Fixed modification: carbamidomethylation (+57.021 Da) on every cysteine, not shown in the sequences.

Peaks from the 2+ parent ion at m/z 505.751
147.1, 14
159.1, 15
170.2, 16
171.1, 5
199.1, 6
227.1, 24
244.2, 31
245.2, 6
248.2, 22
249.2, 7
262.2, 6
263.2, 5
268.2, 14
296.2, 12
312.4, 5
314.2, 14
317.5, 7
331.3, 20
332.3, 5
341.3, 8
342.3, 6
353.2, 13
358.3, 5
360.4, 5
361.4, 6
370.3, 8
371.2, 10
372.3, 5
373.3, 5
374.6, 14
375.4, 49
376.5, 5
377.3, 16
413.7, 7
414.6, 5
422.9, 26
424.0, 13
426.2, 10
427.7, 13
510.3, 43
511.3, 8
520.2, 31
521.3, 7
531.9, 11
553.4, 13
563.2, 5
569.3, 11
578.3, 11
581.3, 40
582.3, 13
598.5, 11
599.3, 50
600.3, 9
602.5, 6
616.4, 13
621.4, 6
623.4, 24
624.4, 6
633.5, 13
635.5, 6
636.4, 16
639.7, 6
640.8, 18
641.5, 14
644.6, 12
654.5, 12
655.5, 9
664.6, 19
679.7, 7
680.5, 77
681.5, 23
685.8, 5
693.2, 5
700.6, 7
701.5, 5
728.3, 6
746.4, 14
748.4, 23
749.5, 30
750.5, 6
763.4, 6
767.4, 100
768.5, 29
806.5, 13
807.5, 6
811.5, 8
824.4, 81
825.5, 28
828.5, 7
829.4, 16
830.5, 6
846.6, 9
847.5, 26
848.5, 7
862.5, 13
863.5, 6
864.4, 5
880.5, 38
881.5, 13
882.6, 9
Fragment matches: 147.1 y(1), 248.2 y(2), 510.3 y(4), 623.4 y(5), 680.5 y(6), 767.4 y(7), 824.4 y(8), 244.2 b(2), 331.3 b(3), 616.4 b(6), 763.4 b(7), 511.3 y(4) isotope, 624.4 y(5) isotope, 681.5 y(6) isotope, 768.5 y(7) isotope, 825.5 y(8) isotope
Hits:
1) WGSGIDFTK: confident
Mods: none | Molecular formula: C47H67N11O14 | Theoretical neutral mass: 1009.4869 Da | Explained intensity: 34% | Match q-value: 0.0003 | Protein: Uncharacterized protein (B9G79_13140, A0A1Z3NAE3) | Position in protein: 62-70 | Species: Bdellovibrio bacteriovorus | Observed mass: 1009.487 Da | Stretches of unproven order: none

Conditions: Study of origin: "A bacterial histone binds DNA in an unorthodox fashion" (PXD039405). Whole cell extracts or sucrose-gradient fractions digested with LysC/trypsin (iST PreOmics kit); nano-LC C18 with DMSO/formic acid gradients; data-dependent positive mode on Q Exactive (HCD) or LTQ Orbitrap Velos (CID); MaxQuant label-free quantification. The sample: organism: Bdellovibrio bacteriovorus; material: cells; extract: sucrose gradient top fraction (soluble cytosolic proteins); method: LTQ Orbitrap Velos, CID, 120 min stepped gradient. Proteins were digested with trypsin. Fragmentation mode: CID. Fragment tolerance: 0.5 m/z.